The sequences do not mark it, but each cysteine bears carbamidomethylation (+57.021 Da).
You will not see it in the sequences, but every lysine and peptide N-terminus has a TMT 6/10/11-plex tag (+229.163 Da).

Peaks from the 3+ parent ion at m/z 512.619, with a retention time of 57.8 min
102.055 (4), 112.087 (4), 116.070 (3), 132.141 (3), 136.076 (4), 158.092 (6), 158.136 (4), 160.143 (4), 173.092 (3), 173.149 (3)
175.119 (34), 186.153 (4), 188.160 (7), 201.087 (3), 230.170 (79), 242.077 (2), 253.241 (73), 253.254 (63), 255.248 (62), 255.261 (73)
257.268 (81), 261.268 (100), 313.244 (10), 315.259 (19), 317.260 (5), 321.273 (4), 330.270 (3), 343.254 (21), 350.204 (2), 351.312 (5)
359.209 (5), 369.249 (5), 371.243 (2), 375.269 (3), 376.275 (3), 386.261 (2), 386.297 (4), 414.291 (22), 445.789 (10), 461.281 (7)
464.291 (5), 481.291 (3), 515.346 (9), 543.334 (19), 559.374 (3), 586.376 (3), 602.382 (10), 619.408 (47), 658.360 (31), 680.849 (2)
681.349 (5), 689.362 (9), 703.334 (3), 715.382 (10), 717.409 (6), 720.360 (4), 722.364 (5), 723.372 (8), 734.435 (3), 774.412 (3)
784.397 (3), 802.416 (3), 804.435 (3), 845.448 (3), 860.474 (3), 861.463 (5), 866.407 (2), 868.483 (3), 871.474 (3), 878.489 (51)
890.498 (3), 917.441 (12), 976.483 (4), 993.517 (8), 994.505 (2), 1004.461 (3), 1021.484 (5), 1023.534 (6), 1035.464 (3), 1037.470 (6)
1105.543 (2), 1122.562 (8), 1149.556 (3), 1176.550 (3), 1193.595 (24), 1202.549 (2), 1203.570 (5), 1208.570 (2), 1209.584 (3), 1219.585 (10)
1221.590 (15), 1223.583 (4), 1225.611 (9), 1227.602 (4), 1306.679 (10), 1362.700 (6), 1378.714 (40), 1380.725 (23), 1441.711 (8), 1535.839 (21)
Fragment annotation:
175.119 y(1) +R
619.408 y(3) +SK
734.435 y(4) +D
878.489 y(6) +GS
993.517 y(7) +D
1122.562 y(8) +E
1193.595 y(9) +A
343.254 b(1) +L
414.291 b(2) +A
543.334 b(3) +E
658.360 b(4) +D
715.382 b(5) +G
802.416 b(6) +S
917.441 b(7) +D
158.092 y(1)-17
602.382 y(3)-17
717.409 y(4)-17
359.209 y(4)-17(2+)
804.435 y(5)-17
860.474 y(6)-18
861.463 y(6)-17
976.483 y(7)-17
784.397 b(6)-18
315.259 a(1)
386.297 a(2)
1535.839 parent
102.055 imm E
112.087 imm R-17
230.170 whole tag
Possible sequences:
  LAEDGSDSKR: very strong
Precursor neutral mass: 1534.835 Da

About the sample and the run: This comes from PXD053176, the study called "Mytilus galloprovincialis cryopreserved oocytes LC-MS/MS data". Source species: Mytilus galloprovincialis. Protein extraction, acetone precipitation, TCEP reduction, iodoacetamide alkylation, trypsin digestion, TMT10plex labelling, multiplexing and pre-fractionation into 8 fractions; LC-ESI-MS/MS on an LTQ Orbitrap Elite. Sample conditions: material: oocytes; multiplexed conditions: seawater control, DMSO 1.5 M, ethylene glycol 1.5 M, each cryoprotectant with flash freezing or monitored slow freezing; fraction: 3. Cleavage enzyme: trypsin. The spectra were recorded on LTQ Orbitrap Elite.